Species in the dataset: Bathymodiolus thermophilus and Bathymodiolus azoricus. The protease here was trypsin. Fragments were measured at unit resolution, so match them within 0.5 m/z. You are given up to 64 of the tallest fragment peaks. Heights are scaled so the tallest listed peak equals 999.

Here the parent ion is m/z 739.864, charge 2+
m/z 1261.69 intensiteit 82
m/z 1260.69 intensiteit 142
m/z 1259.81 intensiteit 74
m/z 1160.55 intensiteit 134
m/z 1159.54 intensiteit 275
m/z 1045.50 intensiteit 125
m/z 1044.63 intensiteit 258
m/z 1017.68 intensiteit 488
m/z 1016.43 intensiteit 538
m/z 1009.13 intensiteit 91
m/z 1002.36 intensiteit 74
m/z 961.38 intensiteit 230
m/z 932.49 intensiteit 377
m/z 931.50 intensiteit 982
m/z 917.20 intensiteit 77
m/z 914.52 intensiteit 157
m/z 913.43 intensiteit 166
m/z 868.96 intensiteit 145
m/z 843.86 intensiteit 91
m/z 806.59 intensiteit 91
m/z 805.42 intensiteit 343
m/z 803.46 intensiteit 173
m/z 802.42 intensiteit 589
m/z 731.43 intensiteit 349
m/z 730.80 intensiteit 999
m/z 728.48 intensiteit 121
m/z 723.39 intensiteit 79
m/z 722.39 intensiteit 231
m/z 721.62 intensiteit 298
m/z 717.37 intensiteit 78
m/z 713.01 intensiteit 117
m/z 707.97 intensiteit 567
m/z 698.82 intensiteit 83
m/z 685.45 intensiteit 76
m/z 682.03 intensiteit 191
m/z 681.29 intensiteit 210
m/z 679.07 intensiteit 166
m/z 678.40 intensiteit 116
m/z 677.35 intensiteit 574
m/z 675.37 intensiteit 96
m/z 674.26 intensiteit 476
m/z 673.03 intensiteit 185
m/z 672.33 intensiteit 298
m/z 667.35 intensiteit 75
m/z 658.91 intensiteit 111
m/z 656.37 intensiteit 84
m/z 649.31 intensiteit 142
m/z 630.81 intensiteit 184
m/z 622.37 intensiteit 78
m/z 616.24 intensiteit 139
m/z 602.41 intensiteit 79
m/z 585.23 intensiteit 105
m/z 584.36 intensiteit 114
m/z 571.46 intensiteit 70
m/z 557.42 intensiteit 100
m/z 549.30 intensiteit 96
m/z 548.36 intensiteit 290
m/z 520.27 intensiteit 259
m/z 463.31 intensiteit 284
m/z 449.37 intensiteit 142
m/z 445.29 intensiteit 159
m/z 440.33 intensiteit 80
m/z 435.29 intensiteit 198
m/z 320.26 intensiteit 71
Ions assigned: 463.31 -> y4 | 674.26 -> y6 | 802.42 -> y7 | 931.50 -> y8 | 1044.63 -> y9 | 1159.54 -> y10 | 320.26 -> b3 | 435.29 -> b4 | 548.36 -> b5 | 677.35 -> b6 | 805.42 -> b7 | 1016.43 -> b9 | 1260.69 -> b11 | 445.29 -> y4-H2O | 656.37 -> y6-H2O | 913.43 -> y8-H2O | 571.46 -> y10-H2O^2 | 520.27 -> a5 | 730.80 -> precursor-H2O^2 | 549.30 -> b5 M+1 | 675.37 -> y6 M+1 | 678.40 -> b6 M+1 | 803.46 -> y7 M+1 | 806.59 -> b7 M+1 | 932.49 -> y8 M+1 | 1045.50 -> y9 M+1 | 1160.55 -> y10 M+1 | 1261.69 -> b11 M+1
Proposed sequence: YGVDIEKPNPM(ox)TV
Posterior probability: 99%
Mods: oxidation on M11; Chemical formula: C65H103N15O22S; Explained intensity: 58%; Cleavages seen: 7 of 12; Precursor neutral mass: 1477.713 Da; Stretches of unproven order: Y1-V3, P8-N9, P10-M11, T12-V13